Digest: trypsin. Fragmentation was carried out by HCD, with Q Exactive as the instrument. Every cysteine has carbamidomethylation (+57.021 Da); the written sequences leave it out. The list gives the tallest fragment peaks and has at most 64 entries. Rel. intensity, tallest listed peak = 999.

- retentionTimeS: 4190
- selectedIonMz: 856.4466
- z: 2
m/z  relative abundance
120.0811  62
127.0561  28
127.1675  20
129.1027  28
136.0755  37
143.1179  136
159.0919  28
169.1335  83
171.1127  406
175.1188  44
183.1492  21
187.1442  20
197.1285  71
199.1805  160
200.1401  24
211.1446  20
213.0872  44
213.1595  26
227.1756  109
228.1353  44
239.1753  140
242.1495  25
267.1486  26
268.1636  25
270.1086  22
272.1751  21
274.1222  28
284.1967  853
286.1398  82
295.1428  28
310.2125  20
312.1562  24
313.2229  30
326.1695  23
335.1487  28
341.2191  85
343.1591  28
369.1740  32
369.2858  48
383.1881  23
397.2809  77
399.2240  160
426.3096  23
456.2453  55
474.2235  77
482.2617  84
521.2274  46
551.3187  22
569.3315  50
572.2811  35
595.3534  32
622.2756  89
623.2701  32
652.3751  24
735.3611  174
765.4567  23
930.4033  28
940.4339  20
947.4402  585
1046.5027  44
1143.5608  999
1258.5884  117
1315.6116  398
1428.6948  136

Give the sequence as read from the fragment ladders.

A precursor at m/z 856.4466 with charge 2+ means a neutral mass of 1710.879 Da.

From the C-terminus, the y series, with water plus one proton (19.018) as its origin:
y1 175.1188: +156.1010 = R
y2 335.1487: +160.0299 = C(+57.02)
y3 521.2274: +186.0787 = W
y4 622.2756: +101.0482 = T
y5 735.3611: +113.0855 = L/I
y7 947.4402: +212.0791 = tentatively D + P, order unknown
y8 1046.5027: +99.0625 = V
y9 1143.5608: +97.0581 = P
y10 1258.5884: +115.0276 = D
y11 1315.6116: +57.0232 = G
y12 1428.6948: +113.0832 = L/I
The gap from the last y ion to the whole peptide (MH+) is 283.19, which corresponds to residues not identified by this step

With a proton (1.007) as the starting point, the b ladder from the N-terminus reads:
b2 171.1127: +170.1054 = tentatively A + V, or G + L/I, order unknown
b3 284.1967: +113.0840 = L/I
b4 397.2809: +113.0842 = L/I
b6 569.3315: +172.0506 = tentatively D + G, order unknown
b8 765.4567: +196.1252 = tentatively P + V, order unknown

So far the sequence reads <gap 170.1054>LLGDPV<gap 212.0791>LTWCR, with masses in place of the unread parts. Any L could be I.

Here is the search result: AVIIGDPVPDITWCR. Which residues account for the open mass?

Gap 170.1054 -> AV (170.106)
Gap 212.0791 -> PD (212.080)
Total: 1710.876 Da calculated, 1710.879 Da from the precursor.

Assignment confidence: firm, 99%
Assigned peaks:
| m/z | ion |
|---|---|
| 143.1179 | a2 |
| 159.0919 | immonium W |
| 169.1335 | internal PV-CO |
| 171.1127 | b2 |
| 175.1188 | y1 |
| 197.1285 | internal PV |
| 199.1805 | internal II-CO |
| 213.0872 | internal DP |
| 213.1595 | internal VI |
| 227.1756 | internal II |
| 270.1086 | internal GDP |
| 284.1967 | b3 |
| 286.1398 | internal IGD |
| 312.1562 | internal DPV |
| 326.1695 | internal PDI |
| 335.1487 | y2 |
| 369.1740 | internal GDPV |
| 369.2858 | a4 |
| 397.2809 | b4 |
| 399.2240 | internal IIGD |
| 474.2235 | y7++ |
| 521.2274 | y3 |
| 551.3187 | b6-H2O |
| 569.3315 | b6 |
| 572.2811 | y9++ |
| 622.2756 | y4 |
| 735.3611 | y5 |
| 765.4567 | b8 |
| 947.4402 | y7 |
| 1046.5027 | y8 |
| 1143.5608 | y9 |
| 1258.5884 | y10 |
| 1315.6116 | y11 |
| 1428.6948 | y12 |